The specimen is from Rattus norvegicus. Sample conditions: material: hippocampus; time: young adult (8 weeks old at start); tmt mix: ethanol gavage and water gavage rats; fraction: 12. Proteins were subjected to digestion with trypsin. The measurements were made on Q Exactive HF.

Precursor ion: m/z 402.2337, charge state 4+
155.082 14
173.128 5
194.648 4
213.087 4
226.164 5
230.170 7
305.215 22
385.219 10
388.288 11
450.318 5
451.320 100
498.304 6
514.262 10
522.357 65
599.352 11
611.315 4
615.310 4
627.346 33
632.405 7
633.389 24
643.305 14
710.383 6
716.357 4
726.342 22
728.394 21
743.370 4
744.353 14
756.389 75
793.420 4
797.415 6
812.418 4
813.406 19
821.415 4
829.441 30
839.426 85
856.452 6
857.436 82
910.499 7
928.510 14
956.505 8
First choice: LDRLEETVQAK[TMTpro]
Probability correct: 99%
Molecular formula: C63[13C]7H121N17[15N]2O23
Matched intensity: 78%
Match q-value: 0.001
From protein: Coronin-1A (Coro1a, Q91ZN1)
Species: Rattus norvegicus
Order taken from the database: L1-R3
Fragment matches:
  451.32 y1
  226.16 y1 2+
  522.36 y2
  385.22 b3
  498.30 b4
  627.35 b5
  756.39 b6
  857.44 b7
  956.51 b8
  632.41 y3-H2O
  633.39 y3-NH3
  839.43 b7-H2O
  599.35 a5
  728.39 a6
  829.44 a7
  928.51 a8
  514.26 DRLE internal
  305.22 tag ion